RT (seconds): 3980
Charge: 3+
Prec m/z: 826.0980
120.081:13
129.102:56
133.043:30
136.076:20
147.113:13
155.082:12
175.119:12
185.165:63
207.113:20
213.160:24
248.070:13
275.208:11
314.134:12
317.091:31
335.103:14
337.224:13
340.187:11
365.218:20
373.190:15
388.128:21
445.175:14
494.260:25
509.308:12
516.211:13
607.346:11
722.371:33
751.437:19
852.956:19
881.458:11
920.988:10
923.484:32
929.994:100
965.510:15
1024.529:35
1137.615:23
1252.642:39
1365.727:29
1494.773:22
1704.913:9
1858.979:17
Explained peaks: y1 = 147.113, y2 = 275.208, y4 = 509.308, y6 = 751.437, y8 = 923.484, y9 = 1024.529, y10 = 1137.615, y11 = 1252.642, y12 = 1365.727, y13 = 1494.773, y15 = 1704.913, y15(2+) = 852.956, y17 = 1858.979, y17(2+) = 929.994, y18(2+) = 965.510, b2 = 213.160, b3 = 373.190, y1-H2O = 129.102, y17-H2O(2+) = 920.988, a2 = 185.165, int(PG) = 155.082, int(C(cam)S) = 248.070, int(C(cam)SS-H2O) = 317.091, int(C(cam)SS) = 335.103, int(PLE) = 340.187, int(PGPL) = 365.218, int(PGPLE) = 494.260, int(PGPLEL) = 607.346, imm F = 120.081, imm C(cam) = 133.043
Leading candidate: LVC(cam)SSAPGPLELDLTGDLESFKK
Match confidence: secure, 99%
Could also be: -
Calculated mass: 2475.2567 Da; Error: +6.2 ppm; Bond coverage: 15 of 22

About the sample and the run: This one is from Homo sapiens. Experimental condition: clinical group: histologically normal; time: adult; material: natural killer cells; extract: basic reversed-phase peptide fractionation; method: basic reversed-phase fractionation, LTQ Orbitrap Elite; fraction: 16. Note that fragmentation was by HCD.